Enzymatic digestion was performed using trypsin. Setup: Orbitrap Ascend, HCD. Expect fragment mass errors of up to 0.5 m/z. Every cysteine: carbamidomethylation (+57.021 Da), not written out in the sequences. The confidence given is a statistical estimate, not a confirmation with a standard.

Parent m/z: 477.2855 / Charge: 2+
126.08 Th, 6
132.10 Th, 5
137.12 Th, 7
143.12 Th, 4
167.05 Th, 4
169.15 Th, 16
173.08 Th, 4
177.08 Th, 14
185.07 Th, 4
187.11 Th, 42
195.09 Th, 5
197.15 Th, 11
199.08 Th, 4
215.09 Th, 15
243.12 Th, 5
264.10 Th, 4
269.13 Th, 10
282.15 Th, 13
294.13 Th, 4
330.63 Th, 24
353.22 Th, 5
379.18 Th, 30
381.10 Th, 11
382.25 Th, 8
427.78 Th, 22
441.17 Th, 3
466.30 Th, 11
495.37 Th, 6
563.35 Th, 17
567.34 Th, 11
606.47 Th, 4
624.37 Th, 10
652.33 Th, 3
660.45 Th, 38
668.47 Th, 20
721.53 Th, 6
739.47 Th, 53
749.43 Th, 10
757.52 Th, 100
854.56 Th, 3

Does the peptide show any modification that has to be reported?
Yes, the peptide is modified: a heavy SILAC label on R9.

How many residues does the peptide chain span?
9 amino acid residues.

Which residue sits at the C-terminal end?
It is arginine (R).

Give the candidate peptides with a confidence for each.
TLATTLAPR[+10.0083] 0.99

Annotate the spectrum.
y1-H2O 167.05, y1 185.07, a2 187.11, b2-H2O 197.15, b2 215.09, y2-H2O 264.10, b3-NH3 269.13, y2 282.15, y3 353.22, y4 466.30, y5 567.34, y6 668.47, y7-H2O 721.53, y7 739.47

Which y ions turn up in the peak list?
y1, y2, y3, y4, y5, y6 and y7.

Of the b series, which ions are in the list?
b2.

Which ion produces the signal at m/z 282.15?
The ion y2 gives the peak at m/z 282.15; it corresponds to the last 2 residues (PR), charge 1+.

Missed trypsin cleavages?
Zero.